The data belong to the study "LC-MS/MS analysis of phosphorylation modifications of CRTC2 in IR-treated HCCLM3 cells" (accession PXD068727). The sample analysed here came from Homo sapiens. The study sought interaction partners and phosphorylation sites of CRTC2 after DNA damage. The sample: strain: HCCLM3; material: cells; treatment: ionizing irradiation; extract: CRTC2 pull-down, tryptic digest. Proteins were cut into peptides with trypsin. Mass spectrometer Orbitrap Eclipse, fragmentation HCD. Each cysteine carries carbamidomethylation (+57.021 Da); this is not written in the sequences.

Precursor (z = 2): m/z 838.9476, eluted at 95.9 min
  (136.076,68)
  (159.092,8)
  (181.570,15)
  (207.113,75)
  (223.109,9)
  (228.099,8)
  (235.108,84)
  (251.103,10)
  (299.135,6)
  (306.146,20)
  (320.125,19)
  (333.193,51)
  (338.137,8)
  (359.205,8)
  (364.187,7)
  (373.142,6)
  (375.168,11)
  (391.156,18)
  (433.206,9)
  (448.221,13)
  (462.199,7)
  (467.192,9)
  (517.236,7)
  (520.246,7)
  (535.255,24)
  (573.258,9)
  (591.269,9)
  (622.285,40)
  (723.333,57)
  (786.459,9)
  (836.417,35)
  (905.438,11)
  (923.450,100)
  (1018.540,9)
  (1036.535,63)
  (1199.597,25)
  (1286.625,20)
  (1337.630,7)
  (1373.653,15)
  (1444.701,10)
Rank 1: FLGDSANLSILSGGTPK (0.90)
Modifications: none; Formula: C74H121N19O25; Calculated monoisotopic mass: 1675.8781 Da; Precursor mass error: +1.5 ppm; Share of listed intensity explained: 6%; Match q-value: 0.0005; Source protein: M-phase inducer phosphatase 3 (CDC25C, P30307); Position in protein: 53-69; Protein's organism: Homo sapiens; Stretches of unproven order: F1-D4, N7-S9, L11-K17
Labelled peaks:
- 433.206: b(4)
- 520.246: b(5)
- 573.258: b(6)-H2O
- 591.269: b(6)
- 905.438: b(9)
- 1018.540: b(10)